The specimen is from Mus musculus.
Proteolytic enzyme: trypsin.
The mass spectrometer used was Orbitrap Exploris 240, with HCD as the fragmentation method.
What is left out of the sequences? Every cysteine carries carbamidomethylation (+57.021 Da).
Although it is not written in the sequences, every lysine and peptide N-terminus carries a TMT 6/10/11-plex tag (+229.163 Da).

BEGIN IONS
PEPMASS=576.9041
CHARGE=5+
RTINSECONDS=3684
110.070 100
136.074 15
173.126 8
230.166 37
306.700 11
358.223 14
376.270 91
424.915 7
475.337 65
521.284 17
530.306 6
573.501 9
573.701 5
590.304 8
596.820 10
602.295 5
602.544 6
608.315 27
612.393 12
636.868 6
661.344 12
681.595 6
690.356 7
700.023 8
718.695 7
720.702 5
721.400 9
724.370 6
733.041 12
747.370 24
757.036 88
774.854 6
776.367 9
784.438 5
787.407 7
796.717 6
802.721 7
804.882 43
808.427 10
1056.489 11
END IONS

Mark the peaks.
376.270 -> y1 | 475.337 -> y2 | 612.393 -> y3 | 306.700 -> y3(2+) | 784.438 -> y5 | 636.868 -> y7(2+) | 424.915 -> y7(3+) | 720.702 -> y14(3+) | 787.407 -> y16(3+) | 358.223 -> b2 | 521.284 -> b3 | 608.315 -> b4 | 721.400 -> b5 | 808.427 -> b6 | 596.820 -> b9(2+) | 747.370 -> b11(2+) | 804.882 -> b12(2+) | 718.695 -> b15(3+) | 757.036 -> b16(3+) | 802.721 -> b17(3+) | 590.304 -> b4-H2O | 530.306 -> b8-H2O(2+) | 573.501 -> parent-NH3(5+) | 661.344 -> int DMKG | 110.070 -> immonium H | 136.074 -> immonium Y | 230.166 -> intact tag | 573.701 -> parent-NH3(5+) M+1

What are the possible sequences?
GAYSLSIRDWDDMKGDHVK
Estimated confidence: 0.99
Runners-up: none in contention

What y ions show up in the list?
y1, y2, y3, y5, y7, y14 and y16.